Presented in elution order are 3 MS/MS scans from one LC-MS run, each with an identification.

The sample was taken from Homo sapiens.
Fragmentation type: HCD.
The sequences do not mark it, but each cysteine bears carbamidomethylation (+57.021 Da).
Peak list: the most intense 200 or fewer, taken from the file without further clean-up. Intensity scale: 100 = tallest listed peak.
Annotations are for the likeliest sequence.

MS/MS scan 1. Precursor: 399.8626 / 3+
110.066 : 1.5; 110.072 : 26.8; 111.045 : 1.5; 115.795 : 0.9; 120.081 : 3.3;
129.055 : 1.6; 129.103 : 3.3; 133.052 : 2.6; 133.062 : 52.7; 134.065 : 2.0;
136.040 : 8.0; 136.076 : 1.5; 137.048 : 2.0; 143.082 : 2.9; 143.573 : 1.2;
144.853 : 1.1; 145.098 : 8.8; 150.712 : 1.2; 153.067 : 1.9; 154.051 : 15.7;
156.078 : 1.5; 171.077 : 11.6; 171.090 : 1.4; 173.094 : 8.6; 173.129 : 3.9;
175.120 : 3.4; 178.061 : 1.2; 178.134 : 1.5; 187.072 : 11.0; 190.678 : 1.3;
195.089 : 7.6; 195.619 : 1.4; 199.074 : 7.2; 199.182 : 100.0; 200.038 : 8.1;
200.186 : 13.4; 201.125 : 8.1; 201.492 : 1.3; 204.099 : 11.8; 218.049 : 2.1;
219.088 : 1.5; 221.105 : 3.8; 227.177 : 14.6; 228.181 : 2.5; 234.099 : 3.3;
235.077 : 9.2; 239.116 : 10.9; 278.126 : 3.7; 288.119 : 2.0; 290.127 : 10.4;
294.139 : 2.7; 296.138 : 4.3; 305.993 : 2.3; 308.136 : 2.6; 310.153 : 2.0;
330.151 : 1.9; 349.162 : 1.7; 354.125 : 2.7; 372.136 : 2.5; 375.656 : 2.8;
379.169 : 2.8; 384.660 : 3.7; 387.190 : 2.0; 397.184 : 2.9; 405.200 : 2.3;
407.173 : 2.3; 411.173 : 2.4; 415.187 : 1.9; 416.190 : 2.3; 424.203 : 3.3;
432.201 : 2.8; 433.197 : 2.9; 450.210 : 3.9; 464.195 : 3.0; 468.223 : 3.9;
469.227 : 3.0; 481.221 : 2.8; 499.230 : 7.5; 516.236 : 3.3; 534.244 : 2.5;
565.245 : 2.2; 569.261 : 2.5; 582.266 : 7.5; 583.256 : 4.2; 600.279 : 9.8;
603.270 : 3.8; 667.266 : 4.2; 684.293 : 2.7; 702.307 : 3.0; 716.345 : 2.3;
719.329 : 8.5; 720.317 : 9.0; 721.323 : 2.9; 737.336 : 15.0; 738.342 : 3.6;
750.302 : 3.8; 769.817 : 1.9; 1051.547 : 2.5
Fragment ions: y1 +N (133.062) | y2 +A (204.099) | y5 +GHT (499.230) | y6 +T (600.279) | y7 +H (737.336) | b2 +LL (227.177) | y2-NH3 (187.072) | y3-NH3 (288.119) | y5-H2O (481.221) | y6-H2O (582.266) | y6-NH3 (583.256) | y7-H2O (719.329) | y7-NH3 (720.317) | a2 (199.182) | TA-CO internal (145.098) | TA internal (173.094) | LS-CO internal (173.129) | GH internal (195.089) | LS internal (201.125) | HT-H2O internal (221.105) | SM(ox) internal (235.077) | HT internal (239.116) | HTG-H2O internal (278.126) | HTG internal (296.138) | HTA internal (310.153) | SM(ox)H-H2O internal (354.125) | SM(ox)H internal (372.136) | TGHT internal (397.184) | HTGH internal (433.197) | immonium H (110.072) | y1 M+1 (134.065) | a2 M+1 (200.186) | b2 M+1 (228.181) | y7-NH3 M+1 (721.323) | y7 M+1 (738.342)
Call: LLSM(ox)HTGHTAN
Estimated probability: 99%
Alternatives: none
Formula: C49H80N16O17S
Calculated mass: 1196.5608 Da
Error: +4.3 ppm

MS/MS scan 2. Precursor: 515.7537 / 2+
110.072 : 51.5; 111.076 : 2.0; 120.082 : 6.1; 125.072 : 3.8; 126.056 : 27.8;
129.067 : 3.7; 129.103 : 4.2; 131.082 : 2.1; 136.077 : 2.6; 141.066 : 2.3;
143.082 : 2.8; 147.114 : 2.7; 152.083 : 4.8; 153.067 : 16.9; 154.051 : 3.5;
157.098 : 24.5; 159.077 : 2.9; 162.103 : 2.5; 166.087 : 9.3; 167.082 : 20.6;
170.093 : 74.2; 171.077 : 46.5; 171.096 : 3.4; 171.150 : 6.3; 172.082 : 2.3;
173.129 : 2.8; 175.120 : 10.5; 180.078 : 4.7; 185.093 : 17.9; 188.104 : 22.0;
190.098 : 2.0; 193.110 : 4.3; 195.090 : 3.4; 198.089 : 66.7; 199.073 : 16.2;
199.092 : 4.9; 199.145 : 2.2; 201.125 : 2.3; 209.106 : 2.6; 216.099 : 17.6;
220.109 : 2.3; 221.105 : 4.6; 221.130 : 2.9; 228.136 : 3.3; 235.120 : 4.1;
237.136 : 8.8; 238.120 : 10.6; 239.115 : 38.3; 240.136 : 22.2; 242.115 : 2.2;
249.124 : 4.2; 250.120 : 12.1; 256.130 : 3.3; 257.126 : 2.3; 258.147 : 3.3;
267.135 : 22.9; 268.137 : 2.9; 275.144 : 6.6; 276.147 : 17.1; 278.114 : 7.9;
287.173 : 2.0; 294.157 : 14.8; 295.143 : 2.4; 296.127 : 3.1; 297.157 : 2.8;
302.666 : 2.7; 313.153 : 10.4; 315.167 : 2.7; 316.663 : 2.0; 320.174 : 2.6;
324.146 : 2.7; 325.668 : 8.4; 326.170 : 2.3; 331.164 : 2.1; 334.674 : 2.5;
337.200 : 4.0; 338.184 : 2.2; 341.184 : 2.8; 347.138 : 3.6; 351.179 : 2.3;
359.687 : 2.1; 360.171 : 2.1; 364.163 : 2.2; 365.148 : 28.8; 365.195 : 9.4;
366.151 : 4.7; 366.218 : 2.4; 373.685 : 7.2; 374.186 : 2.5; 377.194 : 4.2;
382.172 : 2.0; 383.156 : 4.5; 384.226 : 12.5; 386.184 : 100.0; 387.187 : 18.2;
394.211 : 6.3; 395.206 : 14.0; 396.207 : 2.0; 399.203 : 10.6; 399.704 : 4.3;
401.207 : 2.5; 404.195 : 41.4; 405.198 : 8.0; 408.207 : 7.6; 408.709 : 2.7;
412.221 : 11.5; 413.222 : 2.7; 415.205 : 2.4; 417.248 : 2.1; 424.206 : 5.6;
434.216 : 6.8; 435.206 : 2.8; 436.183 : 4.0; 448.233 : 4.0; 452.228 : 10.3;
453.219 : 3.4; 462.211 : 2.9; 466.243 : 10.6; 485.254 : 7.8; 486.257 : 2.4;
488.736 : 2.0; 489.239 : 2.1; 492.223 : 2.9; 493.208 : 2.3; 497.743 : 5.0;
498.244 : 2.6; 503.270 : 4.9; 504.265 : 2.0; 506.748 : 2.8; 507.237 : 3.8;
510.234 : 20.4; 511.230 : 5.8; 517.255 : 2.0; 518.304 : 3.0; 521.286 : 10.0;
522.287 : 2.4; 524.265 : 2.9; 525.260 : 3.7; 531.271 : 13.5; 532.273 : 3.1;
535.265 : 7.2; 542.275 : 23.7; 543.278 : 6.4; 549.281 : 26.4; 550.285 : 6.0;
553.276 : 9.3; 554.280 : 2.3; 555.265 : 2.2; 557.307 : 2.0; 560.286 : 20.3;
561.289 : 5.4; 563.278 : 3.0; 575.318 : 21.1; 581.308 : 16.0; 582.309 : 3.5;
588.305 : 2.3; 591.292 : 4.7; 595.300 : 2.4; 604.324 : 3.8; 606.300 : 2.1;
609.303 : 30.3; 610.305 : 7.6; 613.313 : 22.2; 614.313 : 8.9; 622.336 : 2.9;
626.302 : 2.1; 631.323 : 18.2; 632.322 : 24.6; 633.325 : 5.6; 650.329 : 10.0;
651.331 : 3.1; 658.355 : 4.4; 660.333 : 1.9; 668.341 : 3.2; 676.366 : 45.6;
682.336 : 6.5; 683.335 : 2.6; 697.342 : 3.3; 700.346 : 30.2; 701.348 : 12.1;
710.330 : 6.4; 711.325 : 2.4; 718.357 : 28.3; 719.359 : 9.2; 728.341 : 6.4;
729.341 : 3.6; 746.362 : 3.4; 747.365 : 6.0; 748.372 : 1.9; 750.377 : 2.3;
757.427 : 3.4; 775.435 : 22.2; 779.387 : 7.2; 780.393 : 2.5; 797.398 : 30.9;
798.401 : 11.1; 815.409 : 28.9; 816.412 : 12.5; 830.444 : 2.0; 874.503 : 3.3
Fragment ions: y1 +F (166.087) | y2 +T (267.135) | y3 +H (404.195) | y5 +GV (560.286) | y6 +A (631.323) | y7 +S (718.357) | y8 +P (815.409) | y8++ (408.207) | b2 +QS (216.099) | b3 +P (313.153) | y2-H2O (249.124) | y3-H2O (386.184) | y4-H2O (485.254) | y5-H2O (542.275) | y6-H2O (613.313) | y7-H2O (700.346) | y8-H2O (797.398) | y8-H2O++ (399.203) | b2-H2O (198.089) | b2-NH3 (199.073) | b3-H2O (295.143) | b3-NH3 (296.127) | b4-H2O (382.172) | b4-NH3 (383.156) | b6-H2O (510.234) | b7-H2O (609.303) | b8-H2O (746.362) | b8-H2O++ (373.685) | b9-H2O++ (424.206) | a2 (188.104) | parent-H2O++ (506.748) | parent-NH3++ (507.237) | AG internal (129.067) | GV-CO internal (129.103) | SA-CO internal (131.082) | SA-H2O internal (141.066) | GV internal (157.098) | SA internal (159.077) | SP-H2O internal (167.082) | SP internal (185.093) | HT-H2O internal (221.105) | AGV internal (228.136) | VH internal (237.136) | PSA-H2O internal (238.120) | HT internal (239.115) | PSA internal (256.130) | GVH internal (294.157) | SAGV internal (315.167) | VHT-H2O internal (320.174) | VHT internal (338.184) | AGVH internal (365.195) | GVHT internal (395.206) | PSAGV internal (412.221) | PSAGVH internal (549.281) | immonium H (110.072) | immonium F (120.082) | immonium H M+1 (111.076) | b2-H2O M+1 (199.092) | y2 M+1 (268.137) | b8-H2O++ M+1 (374.186) | y3-H2O M+1 (387.187) | GVHT internal M+1 (396.207) | y8-H2O++ M+1 (399.704) | y3 M+1 (405.198) | y8++ M+1 (408.709) | PSAGV internal M+1 (413.222) | y4-H2O M+1 (486.257) | y5-H2O M+1 (543.278) | PSAGVH internal M+1 (550.285) | y5 M+1 (561.289) | b7-H2O M+1 (610.305) | y6-H2O M+1 (614.313) | y7-H2O M+1 (701.348) | y7 M+1 (719.359) | y8-H2O M+1 (798.401) | y8 M+1 (816.412)
Call: QSPSAGVHTF
Estimated probability: 99%
Alternatives: none
Formula: C45H67N13O15
Calculated mass: 1029.4880 Da
Error: +4.7 ppm

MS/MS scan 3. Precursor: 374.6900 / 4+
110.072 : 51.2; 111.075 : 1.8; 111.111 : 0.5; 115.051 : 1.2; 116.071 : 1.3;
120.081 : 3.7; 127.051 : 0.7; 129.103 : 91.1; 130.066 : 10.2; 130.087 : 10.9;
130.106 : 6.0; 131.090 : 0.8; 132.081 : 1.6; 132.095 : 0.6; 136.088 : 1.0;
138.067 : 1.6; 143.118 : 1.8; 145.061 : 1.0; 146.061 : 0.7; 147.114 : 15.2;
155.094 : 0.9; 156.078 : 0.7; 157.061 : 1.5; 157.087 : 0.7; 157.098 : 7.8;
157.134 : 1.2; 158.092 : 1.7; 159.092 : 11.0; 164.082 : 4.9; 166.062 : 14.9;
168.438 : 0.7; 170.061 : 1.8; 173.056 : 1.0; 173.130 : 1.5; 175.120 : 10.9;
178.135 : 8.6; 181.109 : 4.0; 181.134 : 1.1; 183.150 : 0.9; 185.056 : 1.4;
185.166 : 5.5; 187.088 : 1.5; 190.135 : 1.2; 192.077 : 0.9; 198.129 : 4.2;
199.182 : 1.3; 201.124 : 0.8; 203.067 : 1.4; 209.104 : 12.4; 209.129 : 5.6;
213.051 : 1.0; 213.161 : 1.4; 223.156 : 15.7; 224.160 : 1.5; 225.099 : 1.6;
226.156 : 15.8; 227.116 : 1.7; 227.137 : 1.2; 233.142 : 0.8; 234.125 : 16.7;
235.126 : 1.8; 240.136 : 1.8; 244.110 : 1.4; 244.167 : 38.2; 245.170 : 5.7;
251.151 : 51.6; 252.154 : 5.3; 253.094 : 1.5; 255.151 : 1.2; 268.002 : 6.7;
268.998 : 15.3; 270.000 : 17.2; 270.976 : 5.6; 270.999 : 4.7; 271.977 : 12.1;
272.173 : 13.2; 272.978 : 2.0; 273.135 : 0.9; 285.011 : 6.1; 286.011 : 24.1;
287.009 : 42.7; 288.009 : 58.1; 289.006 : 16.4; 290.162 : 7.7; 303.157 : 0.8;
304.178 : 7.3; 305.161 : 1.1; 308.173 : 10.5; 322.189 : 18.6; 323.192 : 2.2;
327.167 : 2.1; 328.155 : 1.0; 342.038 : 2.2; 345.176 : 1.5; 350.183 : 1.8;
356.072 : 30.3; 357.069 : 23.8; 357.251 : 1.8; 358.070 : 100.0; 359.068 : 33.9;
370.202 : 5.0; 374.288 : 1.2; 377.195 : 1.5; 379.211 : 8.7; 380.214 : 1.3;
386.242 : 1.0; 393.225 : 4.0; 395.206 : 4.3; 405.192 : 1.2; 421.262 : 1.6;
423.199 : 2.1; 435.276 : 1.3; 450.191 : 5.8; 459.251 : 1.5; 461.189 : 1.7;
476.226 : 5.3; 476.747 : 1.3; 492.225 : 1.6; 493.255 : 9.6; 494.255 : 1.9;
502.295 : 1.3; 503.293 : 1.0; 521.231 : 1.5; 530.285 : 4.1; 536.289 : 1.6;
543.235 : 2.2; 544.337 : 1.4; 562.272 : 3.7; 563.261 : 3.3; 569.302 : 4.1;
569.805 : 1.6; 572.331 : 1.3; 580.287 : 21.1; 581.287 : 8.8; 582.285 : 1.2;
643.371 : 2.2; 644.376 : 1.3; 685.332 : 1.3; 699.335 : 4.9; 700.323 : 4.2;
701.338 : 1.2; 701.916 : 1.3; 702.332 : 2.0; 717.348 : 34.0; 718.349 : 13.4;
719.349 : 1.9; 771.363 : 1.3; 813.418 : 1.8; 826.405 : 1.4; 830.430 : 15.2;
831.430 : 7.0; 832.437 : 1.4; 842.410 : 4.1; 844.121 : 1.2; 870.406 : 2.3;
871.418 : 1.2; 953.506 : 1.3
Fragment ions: y1 +R (175.120) | y2 +F (322.189) | y3 +G (379.211) | y4 +N (493.255) | y5 +S (580.287) | y6 +H (717.348) | y7 +L (830.430) | y10++ +GLH (569.302) | b2 +GV (157.098) | y1-NH3 (158.092) | y2-H2O (304.178) | y2-NH3 (305.161) | y4-NH3 (476.226) | y5-H2O (562.272) | y5-NH3 (563.261) | y6-H2O (699.335) | y6-NH3 (700.323) | a2 (129.103) | GLH internal (308.173) | GLHL internal (421.262) | N(deam)GLH internal (423.199) | immonium H (110.072) | immonium F (120.081) | immonium H M+1 (111.075) | a2 M+1 (130.106) | y2 M+1 (323.192) | y3 M+1 (380.214) | y4 M+1 (494.255) | y10++ M+1 (569.805) | y5 M+1 (581.287) | y5 M+2 (582.285) | y6 M+1 (718.349) | y6 M+2 (719.349) | y7 M+1 (831.430) | y7 M+2 (832.437)
Call: GVSN(deam)GLHLHSNGFR
Estimated probability: 90%
Alternatives: none
Formula: C64H98N22O20
Calculated mass: 1494.7328 Da
Error: -1.3 ppm